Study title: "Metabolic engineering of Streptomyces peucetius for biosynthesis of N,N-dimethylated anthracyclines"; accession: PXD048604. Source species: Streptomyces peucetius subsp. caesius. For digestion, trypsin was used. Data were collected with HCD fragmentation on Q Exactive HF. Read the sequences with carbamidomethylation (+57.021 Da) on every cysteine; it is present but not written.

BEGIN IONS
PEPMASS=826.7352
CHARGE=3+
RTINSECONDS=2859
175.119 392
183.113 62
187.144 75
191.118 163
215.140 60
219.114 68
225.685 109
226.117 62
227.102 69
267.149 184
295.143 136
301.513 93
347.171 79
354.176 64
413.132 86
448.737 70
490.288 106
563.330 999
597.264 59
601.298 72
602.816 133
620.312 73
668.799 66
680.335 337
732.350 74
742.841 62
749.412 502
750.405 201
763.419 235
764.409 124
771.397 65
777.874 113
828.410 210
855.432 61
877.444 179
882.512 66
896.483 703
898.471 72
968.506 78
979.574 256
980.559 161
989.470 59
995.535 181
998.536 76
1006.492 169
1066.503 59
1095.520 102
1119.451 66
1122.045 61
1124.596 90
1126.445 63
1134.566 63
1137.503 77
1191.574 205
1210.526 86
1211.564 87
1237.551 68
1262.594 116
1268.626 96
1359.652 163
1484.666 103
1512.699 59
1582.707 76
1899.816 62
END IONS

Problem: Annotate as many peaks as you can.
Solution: y4 at 563.33, y6 at 896.48, y5 at 749.41, y1 at 175.12, y7 at 995.54, a2 at 191.12, b10 at 1095.52, y10 at 1268.63, y8 at 1124.60, b11 at 1210.53, b3 at 347.17, b15 at 1582.71, int TL-CO at 187.14, y6²⁺ at 448.74, b2 at 219.11, b13-H2O²⁺ at 668.80, int AQGP at 354.18, y19-NH3²⁺ at 1122.05, int TL at 215.14, y18²⁺ at 1066.50, y16²⁺ at 989.47, y12 at 1512.70, b11-NH3²⁺ at 597.26

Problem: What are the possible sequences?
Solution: FAQGPNHTLEDGSEVFWPYKR
Est. probability: 0.98
Also possible: none found

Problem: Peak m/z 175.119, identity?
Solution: That's y1 at m/z 175.119, in other words the last residue (R), charge 1+.

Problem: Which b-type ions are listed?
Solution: b2, b3, b10, b11 and b15.